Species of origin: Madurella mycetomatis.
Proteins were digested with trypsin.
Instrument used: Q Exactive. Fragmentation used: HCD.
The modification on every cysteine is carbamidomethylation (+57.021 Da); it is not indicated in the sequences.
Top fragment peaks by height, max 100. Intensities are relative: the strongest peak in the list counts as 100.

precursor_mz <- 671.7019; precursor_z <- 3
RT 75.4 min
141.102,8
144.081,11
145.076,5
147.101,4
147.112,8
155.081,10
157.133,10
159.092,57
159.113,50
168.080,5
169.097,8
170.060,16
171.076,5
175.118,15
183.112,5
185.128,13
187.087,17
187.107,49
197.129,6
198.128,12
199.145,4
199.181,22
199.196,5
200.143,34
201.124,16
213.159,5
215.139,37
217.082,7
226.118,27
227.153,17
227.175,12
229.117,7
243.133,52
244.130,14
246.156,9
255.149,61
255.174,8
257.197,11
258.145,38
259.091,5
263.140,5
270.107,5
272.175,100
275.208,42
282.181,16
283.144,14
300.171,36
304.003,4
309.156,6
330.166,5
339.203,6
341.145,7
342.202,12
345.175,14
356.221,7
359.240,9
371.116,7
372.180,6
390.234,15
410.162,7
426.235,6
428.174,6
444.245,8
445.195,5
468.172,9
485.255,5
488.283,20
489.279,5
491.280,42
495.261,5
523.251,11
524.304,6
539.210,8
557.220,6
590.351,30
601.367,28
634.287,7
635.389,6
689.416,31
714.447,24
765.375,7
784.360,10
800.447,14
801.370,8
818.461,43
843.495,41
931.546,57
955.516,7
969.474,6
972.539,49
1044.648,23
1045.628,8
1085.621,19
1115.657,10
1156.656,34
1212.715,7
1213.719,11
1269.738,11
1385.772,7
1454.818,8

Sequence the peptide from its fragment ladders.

Taking the precursor at m/z 671.7019 with its charge of 3+, we get a neutral mass of 2012.084 Da.

Take water plus a proton (19.018) as the start and read the y series from the C-terminus:
y1 147.112: +128.094 = K
y2 275.208: +128.096 = K
y3 390.234: +115.026 = D
y4 491.280: +101.046 = T
y5 590.351: +99.071 = V
y6 689.416: +99.065 = V
y7 818.461: +129.045 = E
y8 931.546: +113.085 = L/I
y10 1115.657: +184.111 = possibly A + L/I (order not shown)
y11 1212.715: +97.058 = P
y12 1269.738: +57.023 = G
Difference between MH+ and the last y ion: 743.35 = unidentified residues

Reading from the N-terminal end, the b series starts at a proton (1.007):
b2 300.171: +299.164 = possibly L/I + W (order not shown)
b? 801.370: +501.199 = unidentified residues
b? 969.474: +168.104 = possibly A + P (order not shown)

Given the precursor mass, the b ion at 300.171 and the y ion at 1269.738 break bonds that are 444.19 apart: unidentified residues
Given the precursor mass, the b ion at 969.474 and the y ion at 1115.657 break bonds that are 71.03 apart: A
Given the precursor mass, the b ion at 969.474 and the y ion at 931.546 break bonds that are 113.08 apart: L/I

Reading, N- to C-terminus: [gap 299.164][gap 444.19]GPALLEVVTDKK (unresolved stretches are given as masses). L stands for leucine or isoleucine, which have the same mass.

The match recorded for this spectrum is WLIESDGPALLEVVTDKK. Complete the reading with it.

- WL: calculated 299.163, observed 299.164
- IESD: calculated 444.186, observed 444.19
Peptide mass: 2012.083 Da (calculated).

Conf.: 99%
Marked peaks:
y1: 147.112
y2: 275.208
y3: 390.234
y4: 491.280
y5: 590.351
y6: 689.416
y7: 818.461
y8: 931.546
y10: 1115.657
y11: 1212.715
y12: 1269.738
b2: 300.171
b7: 801.370
b9: 969.474
y2-H2O: 257.197
y3-NH3^2: 187.107
y7-H2O: 800.447
a2: 272.175
GPA internal: 226.118
DGP internal: 270.107
PAL internal: 282.181
IES internal: 330.166
GPAL internal: 339.203
DGPA internal: 341.145
LEV internal: 342.202
TDK internal: 345.175
VTDK internal: 444.245
IESD internal: 445.195
PALLE internal: 524.304
imm(W): 159.092
Another precursor seems to contribute: SVALEEIIEIAR/2 at m/z 671.88, with y1 175.118, y2 246.156, b3 258.145, y3 359.240, y4 488.283, y5 601.367, y6 714.447, y7 843.495, y8 972.539, y9 1085.621, y10 1156.656